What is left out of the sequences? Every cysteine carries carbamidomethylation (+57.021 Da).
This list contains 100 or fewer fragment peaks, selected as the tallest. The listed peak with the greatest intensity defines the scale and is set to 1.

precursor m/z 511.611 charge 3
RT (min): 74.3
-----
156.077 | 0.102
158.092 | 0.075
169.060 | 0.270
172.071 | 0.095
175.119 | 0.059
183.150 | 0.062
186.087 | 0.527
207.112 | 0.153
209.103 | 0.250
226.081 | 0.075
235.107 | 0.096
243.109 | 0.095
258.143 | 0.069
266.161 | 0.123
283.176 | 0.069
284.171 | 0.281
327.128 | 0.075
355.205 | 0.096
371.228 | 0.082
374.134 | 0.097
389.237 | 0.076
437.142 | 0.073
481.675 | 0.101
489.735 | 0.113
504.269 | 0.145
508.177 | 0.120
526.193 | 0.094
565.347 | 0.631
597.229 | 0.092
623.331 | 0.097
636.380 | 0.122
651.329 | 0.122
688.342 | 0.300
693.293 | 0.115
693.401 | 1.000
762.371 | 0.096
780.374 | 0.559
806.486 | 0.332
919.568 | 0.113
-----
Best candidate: ANGENGALLGAPIAHK [almost certain, 99%]
PTMs: none
Elemental formula: C66H109N21O21
Monoisotopic mass: 1531.8107 Da
Bond coverage: 9 of 15
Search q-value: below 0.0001
Order not shown by the fragments: A1-N2, E4-A7, P12-I13, H15-K16
Fragment assignments: 158.092 = a2, 169.060 = b2-NH3, 172.071 = NG internal, 186.087 = b2, 209.103 = AH internal, 226.081 = b3-NH3, 243.109 = b3, 266.161 = y2-H2O, 283.176 = y5++, 284.171 = y2, 355.205 = y3, 526.193 = b6-NH3, 565.347 = y5, 597.229 = b7-NH3, 636.380 = y6, 693.401 = y7, 806.486 = y8, 919.568 = y9

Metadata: The biological material was derived from Pseudomonas aeruginosa PAO1. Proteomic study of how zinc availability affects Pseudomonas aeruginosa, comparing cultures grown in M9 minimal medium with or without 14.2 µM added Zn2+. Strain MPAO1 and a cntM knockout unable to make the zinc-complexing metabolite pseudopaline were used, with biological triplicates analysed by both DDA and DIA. Conditions of this sample: material: cells; medium: M9 minimal medium; time: 16 h (mid-log phase). Proteins were digested with trypsin. Which instrument? Q Exactive.